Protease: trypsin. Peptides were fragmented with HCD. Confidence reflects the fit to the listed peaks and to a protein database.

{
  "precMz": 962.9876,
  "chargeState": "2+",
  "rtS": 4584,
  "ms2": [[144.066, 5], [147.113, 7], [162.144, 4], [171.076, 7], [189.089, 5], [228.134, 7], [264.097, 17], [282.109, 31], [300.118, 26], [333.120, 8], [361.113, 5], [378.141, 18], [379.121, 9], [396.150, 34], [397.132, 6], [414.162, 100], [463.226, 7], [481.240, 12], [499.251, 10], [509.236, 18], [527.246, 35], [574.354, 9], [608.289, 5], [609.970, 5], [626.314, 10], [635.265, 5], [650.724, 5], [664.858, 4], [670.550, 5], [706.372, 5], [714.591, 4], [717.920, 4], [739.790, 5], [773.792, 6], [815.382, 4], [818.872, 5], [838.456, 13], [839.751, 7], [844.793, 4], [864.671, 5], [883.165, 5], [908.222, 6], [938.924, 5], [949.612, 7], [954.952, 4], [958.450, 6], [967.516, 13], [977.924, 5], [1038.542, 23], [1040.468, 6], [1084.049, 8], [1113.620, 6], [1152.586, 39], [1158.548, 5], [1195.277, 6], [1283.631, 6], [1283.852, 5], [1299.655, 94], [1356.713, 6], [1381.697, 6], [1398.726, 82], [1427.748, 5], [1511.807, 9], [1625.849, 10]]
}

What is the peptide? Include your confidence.
1) [Acetyl]-EQNIVFNAETYSNLIK, probability 0.99

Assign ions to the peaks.
- y1, 147.113
- y5, 574.354
- y7, 838.456
- y8, 967.516
- y9, 1038.542
- y10, 1152.586
- y11, 1299.655
- y12, 1398.726
- y13, 1511.807
- y14, 1625.849
- b2, 300.118
- b3, 414.162
- b4, 527.246
- b5, 626.314
- b8, 958.450
- y12-17, 1381.697
- b2-18, 282.109
- b3-18, 396.150
- b3-17, 397.132
- b4-18, 509.236
- a1, 144.066
- a4, 499.251
- int(NI), 228.134

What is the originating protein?
Leucine-rich PPR motif-containing protein, mitochondrial (LRPPRC, P42704), residues 1060 to 1075.

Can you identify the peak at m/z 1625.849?
m/z 1625.849 is identified as y14, representing the last 14 residues (NIVFNAETYSNLIK), charge 1+.

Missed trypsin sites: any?
Missed sites: 0.

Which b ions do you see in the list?
b2, b3, b4, b5 and b8.